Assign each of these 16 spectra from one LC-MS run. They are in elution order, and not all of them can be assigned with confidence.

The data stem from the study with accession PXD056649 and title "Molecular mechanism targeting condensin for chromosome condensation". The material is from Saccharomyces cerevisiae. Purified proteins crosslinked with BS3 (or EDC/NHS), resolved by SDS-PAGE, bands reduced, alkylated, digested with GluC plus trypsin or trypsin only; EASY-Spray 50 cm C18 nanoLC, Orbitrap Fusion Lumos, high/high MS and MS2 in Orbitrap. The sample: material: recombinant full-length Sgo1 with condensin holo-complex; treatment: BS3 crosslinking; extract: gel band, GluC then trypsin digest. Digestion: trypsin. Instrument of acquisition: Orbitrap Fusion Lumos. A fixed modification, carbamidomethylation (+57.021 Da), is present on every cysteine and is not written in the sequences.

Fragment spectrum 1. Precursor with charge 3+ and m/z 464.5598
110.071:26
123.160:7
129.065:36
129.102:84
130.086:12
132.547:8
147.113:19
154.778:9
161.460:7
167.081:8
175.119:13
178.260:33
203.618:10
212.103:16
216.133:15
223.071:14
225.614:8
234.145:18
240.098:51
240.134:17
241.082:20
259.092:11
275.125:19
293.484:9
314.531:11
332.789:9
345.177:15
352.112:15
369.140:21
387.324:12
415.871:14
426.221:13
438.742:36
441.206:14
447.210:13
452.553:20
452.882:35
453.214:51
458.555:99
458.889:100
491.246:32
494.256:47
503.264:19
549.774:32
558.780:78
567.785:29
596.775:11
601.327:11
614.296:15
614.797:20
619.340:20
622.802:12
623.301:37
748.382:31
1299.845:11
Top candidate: EQEEKEKEQSK
Assignment confidence: 99%
Peaks accounted for:
mz,ion
129.102,y1-18
130.086,y1-17
147.113,y1
216.133,y2-18
234.145,y2
240.098,b2-18
241.082,b2-17
259.092,int EE
345.177,y3-17
369.140,b3-18
438.742,y7^2
458.555,p-18^3
458.889,p-18^3 iso1
491.246,y4
494.256,y8-18^2
503.264,y8^2
558.780,y9-18^2
567.785,y9^2
601.327,y5-18
619.340,y5
623.301,y10-17^2
748.382,y6

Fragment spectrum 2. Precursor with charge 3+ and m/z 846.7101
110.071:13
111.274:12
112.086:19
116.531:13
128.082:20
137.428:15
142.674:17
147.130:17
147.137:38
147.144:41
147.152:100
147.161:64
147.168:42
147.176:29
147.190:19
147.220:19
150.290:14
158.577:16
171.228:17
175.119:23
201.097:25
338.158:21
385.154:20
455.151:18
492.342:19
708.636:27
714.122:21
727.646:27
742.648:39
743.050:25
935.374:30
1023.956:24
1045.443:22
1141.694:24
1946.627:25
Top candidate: no peptide assigned

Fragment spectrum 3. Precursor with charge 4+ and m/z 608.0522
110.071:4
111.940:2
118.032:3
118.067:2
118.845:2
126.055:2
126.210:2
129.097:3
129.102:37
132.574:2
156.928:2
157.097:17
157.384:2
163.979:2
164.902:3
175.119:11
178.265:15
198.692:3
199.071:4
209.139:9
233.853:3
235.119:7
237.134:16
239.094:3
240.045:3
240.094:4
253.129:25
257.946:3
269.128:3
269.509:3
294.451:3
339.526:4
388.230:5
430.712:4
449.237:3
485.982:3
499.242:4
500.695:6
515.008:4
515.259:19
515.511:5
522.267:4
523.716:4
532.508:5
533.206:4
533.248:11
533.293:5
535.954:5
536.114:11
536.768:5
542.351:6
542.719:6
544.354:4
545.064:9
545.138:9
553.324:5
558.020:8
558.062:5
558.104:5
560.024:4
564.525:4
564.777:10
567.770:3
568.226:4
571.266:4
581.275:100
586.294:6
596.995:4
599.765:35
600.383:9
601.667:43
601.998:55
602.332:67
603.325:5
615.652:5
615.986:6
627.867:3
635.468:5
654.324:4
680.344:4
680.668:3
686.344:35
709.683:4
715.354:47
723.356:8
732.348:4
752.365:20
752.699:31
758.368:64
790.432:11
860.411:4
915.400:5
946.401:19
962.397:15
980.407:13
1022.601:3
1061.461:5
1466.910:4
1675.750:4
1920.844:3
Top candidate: no peptide assigned

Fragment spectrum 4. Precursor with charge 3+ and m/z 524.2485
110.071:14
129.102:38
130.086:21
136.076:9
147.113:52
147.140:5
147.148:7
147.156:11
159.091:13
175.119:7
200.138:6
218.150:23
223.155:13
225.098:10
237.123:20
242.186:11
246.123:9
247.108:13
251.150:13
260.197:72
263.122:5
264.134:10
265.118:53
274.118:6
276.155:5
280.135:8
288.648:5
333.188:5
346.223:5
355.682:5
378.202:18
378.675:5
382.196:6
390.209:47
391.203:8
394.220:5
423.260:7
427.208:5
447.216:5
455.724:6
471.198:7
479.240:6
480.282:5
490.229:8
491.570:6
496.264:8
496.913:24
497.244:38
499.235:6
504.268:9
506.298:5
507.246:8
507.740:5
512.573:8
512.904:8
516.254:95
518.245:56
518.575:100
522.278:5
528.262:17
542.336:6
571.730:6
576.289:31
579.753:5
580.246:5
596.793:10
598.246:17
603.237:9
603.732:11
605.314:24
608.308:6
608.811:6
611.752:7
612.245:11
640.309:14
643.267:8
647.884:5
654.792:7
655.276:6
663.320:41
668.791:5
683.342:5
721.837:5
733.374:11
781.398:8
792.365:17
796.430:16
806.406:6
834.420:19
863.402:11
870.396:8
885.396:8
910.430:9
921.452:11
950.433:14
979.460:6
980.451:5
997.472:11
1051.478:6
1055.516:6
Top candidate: QYSHGKDM(+15.99)NYIAK
Assignment confidence: 95%
Peaks accounted for:
mz,ion
110.071,imm(H)
129.102,y1-18
130.086,y1-17
136.076,imm(Y)
147.113,y1
200.138,y2-18
218.150,y2
264.134,a2
274.118,b2-18
427.208,y11^3
496.264,y9-64^2
518.245,p-18^3
518.575,p-17^3
528.262,y9^2
596.793,y10^2
608.308,y11-64^2
608.811,y11-64^2 iso1
611.752,b10-18^2
612.245,b10-17^2
640.309,y11^2
668.791,b11-17^2
721.837,y12^2
806.406,y7-64
870.396,y7
1055.516,y9

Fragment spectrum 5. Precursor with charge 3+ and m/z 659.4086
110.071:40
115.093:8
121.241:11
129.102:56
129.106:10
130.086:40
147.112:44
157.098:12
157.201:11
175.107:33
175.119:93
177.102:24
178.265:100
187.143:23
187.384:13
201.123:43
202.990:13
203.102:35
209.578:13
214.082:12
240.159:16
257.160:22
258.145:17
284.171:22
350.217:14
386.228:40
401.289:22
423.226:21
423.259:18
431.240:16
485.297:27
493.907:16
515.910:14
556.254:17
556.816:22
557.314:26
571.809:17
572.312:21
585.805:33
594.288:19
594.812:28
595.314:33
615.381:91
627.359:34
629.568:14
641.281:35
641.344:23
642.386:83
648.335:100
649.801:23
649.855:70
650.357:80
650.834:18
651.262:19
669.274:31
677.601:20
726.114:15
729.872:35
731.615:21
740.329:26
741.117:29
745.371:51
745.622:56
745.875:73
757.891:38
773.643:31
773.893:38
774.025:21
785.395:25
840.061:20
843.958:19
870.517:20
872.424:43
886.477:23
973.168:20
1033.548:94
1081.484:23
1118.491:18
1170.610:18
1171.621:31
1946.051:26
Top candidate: no peptide assigned

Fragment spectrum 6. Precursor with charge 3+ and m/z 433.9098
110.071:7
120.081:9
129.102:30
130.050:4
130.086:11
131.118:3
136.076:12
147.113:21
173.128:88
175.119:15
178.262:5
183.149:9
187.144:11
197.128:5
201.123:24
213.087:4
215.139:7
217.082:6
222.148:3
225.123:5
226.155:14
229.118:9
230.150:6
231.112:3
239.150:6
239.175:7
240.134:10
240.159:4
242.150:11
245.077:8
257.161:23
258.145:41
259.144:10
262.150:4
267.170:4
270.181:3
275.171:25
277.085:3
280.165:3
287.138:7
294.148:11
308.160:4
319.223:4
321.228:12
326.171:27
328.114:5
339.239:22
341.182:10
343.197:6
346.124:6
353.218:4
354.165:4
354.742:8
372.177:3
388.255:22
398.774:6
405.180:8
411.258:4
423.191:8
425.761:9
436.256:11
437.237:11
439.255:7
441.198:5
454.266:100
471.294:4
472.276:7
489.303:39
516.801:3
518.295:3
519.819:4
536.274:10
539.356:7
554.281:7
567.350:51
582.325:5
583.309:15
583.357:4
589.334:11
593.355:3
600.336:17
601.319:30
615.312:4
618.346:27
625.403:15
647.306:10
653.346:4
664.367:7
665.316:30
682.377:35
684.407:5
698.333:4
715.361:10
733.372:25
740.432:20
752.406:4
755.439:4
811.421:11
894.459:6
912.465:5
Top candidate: KPIDIDETIQK
Assignment confidence: 99%
Peaks accounted for:
mz,ion
129.102,y1-18
130.086,y1-17
147.113,y1
187.144,int TI-28
197.128,int TI-18
201.123,int ID-28
215.139,int TI
217.082,int DE-28
226.155,b2
229.118,int ID
242.150,int IQ
245.077,int DE
257.161,y2-18
258.145,y2-17
275.171,y2
321.228,b3-18
326.171,int PID
328.114,int DET-18
339.239,b3
343.197,int TIQ
346.124,int DET
388.255,y3
436.256,b4-18
437.237,b4-17
439.255,int PIDI
454.266,b4
471.294,y4-18
472.276,y4-17
489.303,y4
539.356,a5
554.281,int PIDID
567.350,b5
600.336,y5-18
601.319,y5-17
618.346,y5
664.367,b6-18
682.377,b6
715.361,y6-18
733.372,y6
811.421,b7
894.459,b8-18
912.465,b8

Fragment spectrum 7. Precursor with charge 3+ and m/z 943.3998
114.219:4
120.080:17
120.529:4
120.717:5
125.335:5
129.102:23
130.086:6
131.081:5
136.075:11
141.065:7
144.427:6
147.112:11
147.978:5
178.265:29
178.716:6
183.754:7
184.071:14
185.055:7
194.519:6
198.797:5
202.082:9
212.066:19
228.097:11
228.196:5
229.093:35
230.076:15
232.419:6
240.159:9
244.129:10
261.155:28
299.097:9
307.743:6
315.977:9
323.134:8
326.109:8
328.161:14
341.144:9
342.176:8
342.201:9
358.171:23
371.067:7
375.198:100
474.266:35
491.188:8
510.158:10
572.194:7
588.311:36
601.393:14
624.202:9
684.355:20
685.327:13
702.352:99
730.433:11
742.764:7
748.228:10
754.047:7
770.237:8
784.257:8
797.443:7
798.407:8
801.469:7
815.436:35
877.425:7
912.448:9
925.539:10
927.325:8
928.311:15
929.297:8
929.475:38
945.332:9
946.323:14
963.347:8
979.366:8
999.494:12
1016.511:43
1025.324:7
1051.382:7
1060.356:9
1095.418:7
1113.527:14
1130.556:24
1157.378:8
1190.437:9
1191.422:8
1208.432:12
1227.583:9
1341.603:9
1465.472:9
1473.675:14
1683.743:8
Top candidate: GTSNNNNNYNNFDNNNSNINNVNNK as its M+1 isotope
Assignment confidence: 90%
Peaks accounted for:
mz,ion
120.080,imm(F)
129.102,y1-18
130.086,y1-17
131.081,y2^2
136.075,imm(Y)
141.065,b2-18
147.112,y1
184.071,int SN-18
202.082,int SN
228.097,b3-18
229.093,int NN
230.076,int DN
244.129,y2-17
261.155,y2
328.161,int NNV
342.176,int NIN
358.171,y3-17
375.198,y3
474.266,y4
491.188,int NNFD
588.311,y5
685.327,y6-17
702.352,y6
798.407,y7-17
815.436,y7
912.448,y8-17
929.475,y8
1016.511,y9
1113.527,y10-17
1130.556,y10
1190.437,b11-17
1341.603,y12-17
1473.675,y13

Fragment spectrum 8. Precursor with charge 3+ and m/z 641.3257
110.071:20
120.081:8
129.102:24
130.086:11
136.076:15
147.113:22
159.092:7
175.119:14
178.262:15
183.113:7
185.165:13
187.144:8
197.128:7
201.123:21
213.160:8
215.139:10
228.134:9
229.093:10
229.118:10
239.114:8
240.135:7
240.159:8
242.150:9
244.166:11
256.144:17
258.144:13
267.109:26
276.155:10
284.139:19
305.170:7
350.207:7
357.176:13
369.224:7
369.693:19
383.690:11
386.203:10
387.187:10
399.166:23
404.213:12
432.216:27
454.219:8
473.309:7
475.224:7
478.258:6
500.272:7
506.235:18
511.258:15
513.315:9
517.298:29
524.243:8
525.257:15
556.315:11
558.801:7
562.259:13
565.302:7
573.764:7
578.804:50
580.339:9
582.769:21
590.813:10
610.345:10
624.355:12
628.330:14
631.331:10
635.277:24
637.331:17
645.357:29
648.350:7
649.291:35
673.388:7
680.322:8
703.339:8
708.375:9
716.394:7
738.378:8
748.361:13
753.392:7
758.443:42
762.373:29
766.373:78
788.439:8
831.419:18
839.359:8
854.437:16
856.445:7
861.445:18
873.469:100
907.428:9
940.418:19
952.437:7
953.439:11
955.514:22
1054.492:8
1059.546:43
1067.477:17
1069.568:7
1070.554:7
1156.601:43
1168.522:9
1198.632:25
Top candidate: HEKELEPWDLQLQEK
Assignment confidence: 99%
Peaks accounted for:
mz,ion
110.071,imm(H)
129.102,y1-18
130.086,y1-17
147.113,y1
159.092,imm(W)
201.123,int DL-28
229.118,int DL
239.114,a2
242.150,int LQ
256.144,int PW-28
258.144,y2-18
267.109,b2
276.155,y2
284.139,int PW
357.176,int DLQ
383.690,b6^2
386.203,y3-18
387.187,y3-17
399.166,int PWD
404.213,y3
432.216,b7^2
500.272,y4-17
506.235,b4-18
517.298,y4
524.243,b4
525.257,b8^2
573.764,b9-18^2
578.804,y9^2
582.769,b9^2
628.330,y5-17
637.331,b5
645.357,y5
703.339,b11^2
738.378,a6
748.361,b6-18
753.392,int PWDLQL
758.443,y6
766.373,b6
856.445,y7-17
873.469,y7
1059.546,y8
1156.601,y9

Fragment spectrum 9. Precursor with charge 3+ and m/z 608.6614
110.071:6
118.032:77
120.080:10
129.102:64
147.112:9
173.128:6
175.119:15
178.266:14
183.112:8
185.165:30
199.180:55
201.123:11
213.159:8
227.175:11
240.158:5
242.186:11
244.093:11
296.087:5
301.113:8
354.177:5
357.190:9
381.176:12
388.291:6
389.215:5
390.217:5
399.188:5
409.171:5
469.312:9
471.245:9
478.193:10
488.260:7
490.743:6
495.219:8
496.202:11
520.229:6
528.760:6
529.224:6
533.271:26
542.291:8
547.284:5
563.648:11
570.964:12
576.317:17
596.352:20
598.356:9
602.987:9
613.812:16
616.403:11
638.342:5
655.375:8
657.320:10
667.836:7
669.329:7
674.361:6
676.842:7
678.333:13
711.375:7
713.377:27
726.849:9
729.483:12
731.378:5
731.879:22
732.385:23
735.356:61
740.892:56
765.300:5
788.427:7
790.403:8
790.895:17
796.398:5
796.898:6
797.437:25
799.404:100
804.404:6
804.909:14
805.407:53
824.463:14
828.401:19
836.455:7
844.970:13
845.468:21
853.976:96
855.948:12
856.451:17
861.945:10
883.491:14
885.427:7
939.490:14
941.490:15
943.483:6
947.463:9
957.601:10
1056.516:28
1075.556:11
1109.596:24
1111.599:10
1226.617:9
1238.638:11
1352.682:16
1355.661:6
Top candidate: no confident match

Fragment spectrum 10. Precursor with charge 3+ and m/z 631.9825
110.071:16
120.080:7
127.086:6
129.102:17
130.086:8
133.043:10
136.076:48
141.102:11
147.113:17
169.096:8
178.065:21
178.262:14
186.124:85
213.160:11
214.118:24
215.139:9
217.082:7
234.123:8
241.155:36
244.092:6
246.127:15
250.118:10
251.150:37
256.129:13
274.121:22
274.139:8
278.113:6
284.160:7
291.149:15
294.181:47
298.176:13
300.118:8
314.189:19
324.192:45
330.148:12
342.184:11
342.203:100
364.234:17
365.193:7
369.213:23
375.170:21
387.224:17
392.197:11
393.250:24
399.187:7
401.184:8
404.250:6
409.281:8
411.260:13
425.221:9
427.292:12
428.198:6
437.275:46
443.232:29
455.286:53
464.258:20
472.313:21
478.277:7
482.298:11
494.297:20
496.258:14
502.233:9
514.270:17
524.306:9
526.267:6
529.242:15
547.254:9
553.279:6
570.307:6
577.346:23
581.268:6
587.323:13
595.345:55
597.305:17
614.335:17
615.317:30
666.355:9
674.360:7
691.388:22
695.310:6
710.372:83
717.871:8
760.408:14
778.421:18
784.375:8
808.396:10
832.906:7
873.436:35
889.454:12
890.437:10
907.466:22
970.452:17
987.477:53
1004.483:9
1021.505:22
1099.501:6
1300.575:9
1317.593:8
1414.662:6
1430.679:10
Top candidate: NVIHLNSENYDTTVFK
Assignment confidence: 99%
Peaks accounted for:
mz,ion
110.071,imm(H)
120.080,imm(F)
129.102,y1-18
130.086,y1-17
136.076,imm(Y)
147.113,y1
186.124,a2
213.160,int VI
214.118,b2
217.082,int SE
244.092,int EN
250.118,int NY-28
251.150,int IH
278.113,int NY
294.181,y2
298.176,y5^2
364.234,int IHL
365.193,int HLN
393.250,y3
464.258,b4
478.277,int IHLN
494.297,y4
577.346,b5
595.345,y5
674.360,b6-17
691.388,b6
710.372,y6
760.408,b7-18
778.421,b7
784.375,y13^2
873.436,y7
889.454,b8-18
907.466,b8
970.452,y8-17
987.477,y8
1004.483,b9-17
1021.505,b9
1099.501,y9-17
1300.575,y11-17
1317.593,y11
1430.679,y12

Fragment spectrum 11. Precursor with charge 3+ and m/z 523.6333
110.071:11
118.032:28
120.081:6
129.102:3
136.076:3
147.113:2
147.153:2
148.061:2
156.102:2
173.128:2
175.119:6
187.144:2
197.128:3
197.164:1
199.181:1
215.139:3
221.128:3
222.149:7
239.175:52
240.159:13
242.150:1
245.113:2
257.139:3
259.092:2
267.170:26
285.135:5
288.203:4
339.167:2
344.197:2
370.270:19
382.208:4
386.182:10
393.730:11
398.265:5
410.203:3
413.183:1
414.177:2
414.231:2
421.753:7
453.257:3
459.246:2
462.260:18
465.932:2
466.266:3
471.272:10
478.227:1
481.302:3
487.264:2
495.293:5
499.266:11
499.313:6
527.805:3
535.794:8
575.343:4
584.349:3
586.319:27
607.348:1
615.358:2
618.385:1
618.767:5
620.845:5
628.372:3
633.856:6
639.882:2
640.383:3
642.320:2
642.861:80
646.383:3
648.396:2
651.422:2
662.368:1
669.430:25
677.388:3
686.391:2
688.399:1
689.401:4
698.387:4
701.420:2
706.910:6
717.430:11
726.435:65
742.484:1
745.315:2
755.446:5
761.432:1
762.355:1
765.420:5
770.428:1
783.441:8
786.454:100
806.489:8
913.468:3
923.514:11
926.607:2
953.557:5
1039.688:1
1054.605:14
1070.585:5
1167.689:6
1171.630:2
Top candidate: none found

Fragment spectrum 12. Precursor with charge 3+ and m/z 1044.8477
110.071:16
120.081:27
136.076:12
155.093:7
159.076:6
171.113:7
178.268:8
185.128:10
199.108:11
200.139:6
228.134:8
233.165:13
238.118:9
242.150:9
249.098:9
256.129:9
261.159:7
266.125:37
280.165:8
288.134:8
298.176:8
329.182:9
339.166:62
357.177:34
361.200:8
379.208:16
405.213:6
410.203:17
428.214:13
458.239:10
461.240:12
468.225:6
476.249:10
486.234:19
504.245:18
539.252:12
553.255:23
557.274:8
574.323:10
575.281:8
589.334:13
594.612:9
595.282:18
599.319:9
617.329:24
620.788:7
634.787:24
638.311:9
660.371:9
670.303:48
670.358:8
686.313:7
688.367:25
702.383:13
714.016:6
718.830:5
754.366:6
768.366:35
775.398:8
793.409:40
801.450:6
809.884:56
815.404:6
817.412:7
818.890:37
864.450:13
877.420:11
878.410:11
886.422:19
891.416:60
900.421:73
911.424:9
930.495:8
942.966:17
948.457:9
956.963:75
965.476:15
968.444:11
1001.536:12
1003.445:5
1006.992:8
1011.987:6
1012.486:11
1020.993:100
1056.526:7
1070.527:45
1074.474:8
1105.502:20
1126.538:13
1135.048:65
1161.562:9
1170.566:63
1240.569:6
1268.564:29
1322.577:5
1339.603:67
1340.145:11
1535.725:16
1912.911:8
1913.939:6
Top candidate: unidentified

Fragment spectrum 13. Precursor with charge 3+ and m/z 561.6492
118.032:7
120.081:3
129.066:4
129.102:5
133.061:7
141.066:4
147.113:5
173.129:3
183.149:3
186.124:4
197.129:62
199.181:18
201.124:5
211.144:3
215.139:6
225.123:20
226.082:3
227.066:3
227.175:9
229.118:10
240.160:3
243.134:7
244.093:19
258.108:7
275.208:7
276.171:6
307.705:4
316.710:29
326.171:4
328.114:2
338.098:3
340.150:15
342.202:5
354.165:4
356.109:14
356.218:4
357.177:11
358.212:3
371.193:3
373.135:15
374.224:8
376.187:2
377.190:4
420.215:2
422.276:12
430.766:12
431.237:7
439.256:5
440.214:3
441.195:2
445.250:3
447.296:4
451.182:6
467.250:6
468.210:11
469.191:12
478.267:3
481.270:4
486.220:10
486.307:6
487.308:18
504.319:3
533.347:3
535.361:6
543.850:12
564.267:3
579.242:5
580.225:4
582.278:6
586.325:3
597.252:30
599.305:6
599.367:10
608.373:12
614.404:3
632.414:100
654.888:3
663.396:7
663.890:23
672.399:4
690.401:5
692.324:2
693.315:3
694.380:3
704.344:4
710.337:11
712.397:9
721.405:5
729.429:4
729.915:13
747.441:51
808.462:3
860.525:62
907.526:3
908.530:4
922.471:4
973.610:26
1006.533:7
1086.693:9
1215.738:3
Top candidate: HTTLELQNNPIKFK
Assignment confidence: 55%
Peaks accounted for:
mz,ion
120.081,imm(F)
129.102,y1-18
147.113,y1
276.171,y2-18
316.710,y5^2
422.276,y3
535.361,y4
632.414,y5
729.429,y6-17

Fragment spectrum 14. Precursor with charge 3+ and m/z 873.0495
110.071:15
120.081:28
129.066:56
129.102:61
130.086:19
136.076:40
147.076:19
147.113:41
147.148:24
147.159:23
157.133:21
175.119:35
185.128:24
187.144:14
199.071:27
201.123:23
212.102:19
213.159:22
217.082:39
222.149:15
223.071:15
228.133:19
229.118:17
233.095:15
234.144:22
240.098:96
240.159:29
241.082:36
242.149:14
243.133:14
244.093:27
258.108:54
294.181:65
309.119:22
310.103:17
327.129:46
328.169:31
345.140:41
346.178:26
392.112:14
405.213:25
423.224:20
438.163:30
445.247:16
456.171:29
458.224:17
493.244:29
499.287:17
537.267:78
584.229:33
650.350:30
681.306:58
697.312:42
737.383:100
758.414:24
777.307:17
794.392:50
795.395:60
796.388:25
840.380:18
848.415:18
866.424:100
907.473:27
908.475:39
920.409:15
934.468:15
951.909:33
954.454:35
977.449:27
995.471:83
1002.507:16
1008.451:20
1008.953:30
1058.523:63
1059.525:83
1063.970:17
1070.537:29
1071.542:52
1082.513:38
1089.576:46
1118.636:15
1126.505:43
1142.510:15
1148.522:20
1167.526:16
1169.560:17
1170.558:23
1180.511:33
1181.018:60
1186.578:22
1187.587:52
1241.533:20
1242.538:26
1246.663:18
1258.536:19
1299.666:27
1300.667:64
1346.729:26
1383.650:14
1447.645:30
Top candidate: EQSEQLKEQM(+15.99)EDMEESINEFK
Assignment confidence: 98%
Peaks accounted for:
mz,ion
120.081,imm(F)
129.102,y1-18
130.086,y1-17
147.113,y1
240.098,b2-18
241.082,b2-17
258.108,b2
294.181,y2
327.129,b3-18
345.140,b3
392.112,int M(+15.99)ED
405.213,y3-18
423.224,y3
456.171,b4-18
458.224,int SEQL
499.287,int EQLK
537.267,y4
584.229,b5-18
650.350,y5
697.312,b6-18
737.383,y6
848.415,y7-18
866.424,y7
951.909,y15^2
954.454,b8-18
977.449,y8-18
995.471,y8
1008.451,y16^2
1008.953,y16^2 iso1
1063.970,y17-17^2
1082.513,b9-18
1126.505,y9
1148.522,y19-64^2
1180.511,y19^2
1181.018,y19^2 iso1
1241.533,y10
1242.538,y10 iso1

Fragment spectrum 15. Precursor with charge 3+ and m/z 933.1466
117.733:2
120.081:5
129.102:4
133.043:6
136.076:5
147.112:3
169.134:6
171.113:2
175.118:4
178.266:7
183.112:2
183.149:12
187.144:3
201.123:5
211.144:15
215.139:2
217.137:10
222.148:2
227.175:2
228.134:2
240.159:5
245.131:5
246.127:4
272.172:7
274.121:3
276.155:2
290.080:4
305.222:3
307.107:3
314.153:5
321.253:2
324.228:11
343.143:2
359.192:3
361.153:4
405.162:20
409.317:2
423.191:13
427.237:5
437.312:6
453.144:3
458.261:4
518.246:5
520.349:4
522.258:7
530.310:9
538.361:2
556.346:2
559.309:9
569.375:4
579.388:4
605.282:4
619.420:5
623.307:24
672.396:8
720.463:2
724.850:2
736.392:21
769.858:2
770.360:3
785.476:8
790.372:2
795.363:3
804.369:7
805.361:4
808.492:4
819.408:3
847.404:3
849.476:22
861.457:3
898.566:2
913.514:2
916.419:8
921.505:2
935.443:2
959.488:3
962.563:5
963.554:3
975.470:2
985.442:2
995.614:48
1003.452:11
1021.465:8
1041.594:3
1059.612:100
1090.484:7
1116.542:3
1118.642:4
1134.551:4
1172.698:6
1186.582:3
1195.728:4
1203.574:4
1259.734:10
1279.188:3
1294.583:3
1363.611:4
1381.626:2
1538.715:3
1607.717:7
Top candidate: no confident match

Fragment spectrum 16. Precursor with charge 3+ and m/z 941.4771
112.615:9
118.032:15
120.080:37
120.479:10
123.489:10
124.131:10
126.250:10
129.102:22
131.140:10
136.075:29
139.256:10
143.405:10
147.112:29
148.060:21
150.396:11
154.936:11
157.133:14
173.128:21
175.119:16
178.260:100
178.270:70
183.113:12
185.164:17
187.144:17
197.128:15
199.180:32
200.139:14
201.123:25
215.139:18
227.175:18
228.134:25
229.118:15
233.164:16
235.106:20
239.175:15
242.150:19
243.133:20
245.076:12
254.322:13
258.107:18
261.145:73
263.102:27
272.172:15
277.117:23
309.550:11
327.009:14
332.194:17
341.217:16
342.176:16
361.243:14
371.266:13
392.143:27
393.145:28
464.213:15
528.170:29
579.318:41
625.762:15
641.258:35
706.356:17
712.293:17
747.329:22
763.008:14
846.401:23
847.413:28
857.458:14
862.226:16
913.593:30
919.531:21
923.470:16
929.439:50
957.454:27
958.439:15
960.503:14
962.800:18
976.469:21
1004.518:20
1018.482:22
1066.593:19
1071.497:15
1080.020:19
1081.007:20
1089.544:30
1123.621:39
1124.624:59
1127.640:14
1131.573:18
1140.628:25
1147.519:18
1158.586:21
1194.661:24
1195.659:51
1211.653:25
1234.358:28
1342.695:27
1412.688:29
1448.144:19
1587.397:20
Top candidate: unassigned